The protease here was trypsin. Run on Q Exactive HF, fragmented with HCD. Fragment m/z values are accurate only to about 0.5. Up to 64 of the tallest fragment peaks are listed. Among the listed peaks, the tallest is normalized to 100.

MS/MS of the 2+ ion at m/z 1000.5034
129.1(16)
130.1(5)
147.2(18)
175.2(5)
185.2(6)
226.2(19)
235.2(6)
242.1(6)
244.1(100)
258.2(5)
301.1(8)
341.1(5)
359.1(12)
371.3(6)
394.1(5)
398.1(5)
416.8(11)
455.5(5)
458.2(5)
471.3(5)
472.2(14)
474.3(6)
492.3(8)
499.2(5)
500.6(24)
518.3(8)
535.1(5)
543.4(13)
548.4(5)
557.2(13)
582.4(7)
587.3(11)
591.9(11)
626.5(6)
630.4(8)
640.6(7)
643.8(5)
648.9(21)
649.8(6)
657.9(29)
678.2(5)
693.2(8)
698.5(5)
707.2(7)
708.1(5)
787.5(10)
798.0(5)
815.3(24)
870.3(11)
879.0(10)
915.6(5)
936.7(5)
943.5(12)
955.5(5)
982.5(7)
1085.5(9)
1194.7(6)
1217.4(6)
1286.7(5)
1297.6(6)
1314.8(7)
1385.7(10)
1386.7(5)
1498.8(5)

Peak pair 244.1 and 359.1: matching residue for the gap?
The observed gap, 115.0, agrees with the residue mass of aspartate (D), 115.0.

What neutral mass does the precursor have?
The value is 1998.992 Da, the product of (m/z − 1.00728) and 2.

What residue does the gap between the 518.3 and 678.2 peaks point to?
The peaks are 159.9 apart, matching cysteine (C) with carbamidomethylation with residue mass 160.0.

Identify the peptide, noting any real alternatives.
RLTFC[Carbamidomethyl]HQGLSNVLDDPK, probability 99%

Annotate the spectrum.
a1 or y1-H2O (129.1) | y1 (147.2) | y2-H2O (226.2) | a2 (242.1) | y2 (244.1) | y3-H2O (341.1) | y3 (359.1) | b3 (371.3) | y4 (474.3) | y9++ or b8++ (500.6) | b4 (518.3) | b9++ (557.2) | y5 (587.3) | b10-H2O++ (591.9) | b11++ (657.9) | b5 (678.2) | a6 (787.5) | b6 (815.3) | b15++ (879.0) | b7 (943.5) | a9 (1085.5) | a11 (1286.7) | b11-NH3 (1297.6) | a12 (1385.7) | a13 (1498.8)

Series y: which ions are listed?
y1, y2, y3, y4 and y5.

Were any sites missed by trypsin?
missed=1; after R1.

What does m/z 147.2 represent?
The peak at m/z 147.2 is assigned to y1, which represents the last residue (K), charge 1+.